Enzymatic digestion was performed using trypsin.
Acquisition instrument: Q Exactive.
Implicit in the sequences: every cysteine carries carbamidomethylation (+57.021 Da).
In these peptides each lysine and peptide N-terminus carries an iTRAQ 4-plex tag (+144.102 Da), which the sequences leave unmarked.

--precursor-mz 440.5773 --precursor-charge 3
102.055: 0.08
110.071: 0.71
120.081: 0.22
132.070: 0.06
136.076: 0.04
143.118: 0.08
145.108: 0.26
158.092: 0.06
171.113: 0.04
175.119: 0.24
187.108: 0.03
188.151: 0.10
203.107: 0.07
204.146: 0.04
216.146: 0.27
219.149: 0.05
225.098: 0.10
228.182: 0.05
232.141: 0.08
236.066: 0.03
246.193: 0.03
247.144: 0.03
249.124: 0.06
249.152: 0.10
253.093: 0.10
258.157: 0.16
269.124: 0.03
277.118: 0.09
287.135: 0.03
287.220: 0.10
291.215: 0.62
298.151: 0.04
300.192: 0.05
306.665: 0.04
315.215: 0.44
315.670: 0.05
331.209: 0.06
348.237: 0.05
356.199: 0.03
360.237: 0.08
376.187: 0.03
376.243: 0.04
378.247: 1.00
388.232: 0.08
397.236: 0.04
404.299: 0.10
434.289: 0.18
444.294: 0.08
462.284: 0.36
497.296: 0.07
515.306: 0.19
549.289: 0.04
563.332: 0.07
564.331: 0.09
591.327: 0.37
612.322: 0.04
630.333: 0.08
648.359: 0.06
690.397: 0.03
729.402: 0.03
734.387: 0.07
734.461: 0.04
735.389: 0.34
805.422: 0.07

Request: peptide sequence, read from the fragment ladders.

The 3+ precursor ion, m/z 440.5773, has neutral mass 1318.710 Da.

y ladder as read from the C-terminus, with water plus a proton (19.018) as the base:
y1 291.215: +272.197 = K(+144.10)
y2 378.247: +87.032 = S
y3 515.306: +137.059 = H
y4 630.333: +115.027 = tentatively D
y5 729.402: +99.069 = V
Last y ion to whole peptide (MH+): 590.32 = a stretch that the mass alone does not identify

Series: b; read from: N-terminus; start: a proton (1.007):
b1 216.146: +215.139 = A with the terminal +144.10
b2 315.215: +99.069 = V
b3 462.284: +147.069 = F
b4 591.327: +129.043 = E
b5 690.397: +99.070 = V
b6 805.422: +115.025 = tentatively D
End of the b ladder to MH+ - H2O: 496.28 = a stretch that the mass alone does not identify

Reading, N- to C-terminus: AVFEV(115.025 Da)HSK (unresolved stretches are given as masses).

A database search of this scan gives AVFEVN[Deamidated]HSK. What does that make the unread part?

The gap of 115.025 is N[Deamidated], calculated 115.027.
The peptide's calculated mass is 1318.712 Da.

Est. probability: 99%
Peaks accounted for: 102.055 -> immonium E, 110.071 -> immonium H, 120.081 -> immonium F, 145.108 -> cleaved tag, 188.151 -> a1, 216.146 -> b1, 219.149 -> int VF-CO, 225.098 -> int HS, 247.144 -> int VF, 249.124 -> int FE-CO, 249.152 -> y3-H2O++, 253.093 -> int N[Deamidated]H, 258.157 -> y3++, 277.118 -> int FE, 287.220 -> a2, 291.215 -> y1, 306.665 -> y4-H2O++, 315.215 -> b2, 315.670 -> y4++, 356.199 -> y5-H2O++, 360.237 -> y2-H2O, 376.187 -> int VFE, 378.247 -> y2, 434.289 -> a3, 462.284 -> b3, 497.296 -> y3-H2O, 515.306 -> y3, 563.332 -> a4, 591.327 -> b4, 612.322 -> y4-H2O, 630.333 -> y4, 690.397 -> b5, 729.402 -> y5, 805.422 -> b6